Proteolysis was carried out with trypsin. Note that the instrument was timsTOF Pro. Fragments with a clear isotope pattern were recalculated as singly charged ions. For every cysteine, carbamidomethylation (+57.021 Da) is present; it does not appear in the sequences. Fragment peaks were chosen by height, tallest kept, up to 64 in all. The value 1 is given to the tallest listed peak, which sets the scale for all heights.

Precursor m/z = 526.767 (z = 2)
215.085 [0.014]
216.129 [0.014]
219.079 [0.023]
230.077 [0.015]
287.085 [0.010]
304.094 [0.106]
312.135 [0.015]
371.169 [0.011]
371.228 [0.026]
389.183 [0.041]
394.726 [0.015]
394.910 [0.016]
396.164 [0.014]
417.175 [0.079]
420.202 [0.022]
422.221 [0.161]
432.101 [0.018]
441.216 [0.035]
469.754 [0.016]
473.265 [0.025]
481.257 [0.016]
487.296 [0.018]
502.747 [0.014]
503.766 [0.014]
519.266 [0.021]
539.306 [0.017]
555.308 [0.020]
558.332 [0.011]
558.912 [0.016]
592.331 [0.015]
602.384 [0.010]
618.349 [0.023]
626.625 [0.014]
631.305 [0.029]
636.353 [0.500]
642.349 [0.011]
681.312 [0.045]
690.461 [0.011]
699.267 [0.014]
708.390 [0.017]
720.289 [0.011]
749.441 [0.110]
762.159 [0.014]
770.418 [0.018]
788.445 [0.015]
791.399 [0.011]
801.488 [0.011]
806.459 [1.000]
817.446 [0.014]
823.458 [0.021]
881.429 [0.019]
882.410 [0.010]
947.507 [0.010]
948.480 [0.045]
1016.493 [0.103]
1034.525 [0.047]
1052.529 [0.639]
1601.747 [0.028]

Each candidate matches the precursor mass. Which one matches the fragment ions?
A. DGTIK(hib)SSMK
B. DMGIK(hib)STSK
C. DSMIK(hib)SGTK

Best fit: B

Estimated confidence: 0.90
Fragment assignments: 806.459 is y7 | 1052.529 is p | 636.353 is y5 | 422.221 is y4 | 749.441 is y6 | 304.094 is b3 | 417.175 is b4 | 389.183 is a4 | 631.305 is b5 | 219.079 is a2 | 618.349 is y5-18 | 394.726 is y7-18^2 | 788.445 is y7-18 | 216.129 is y2-18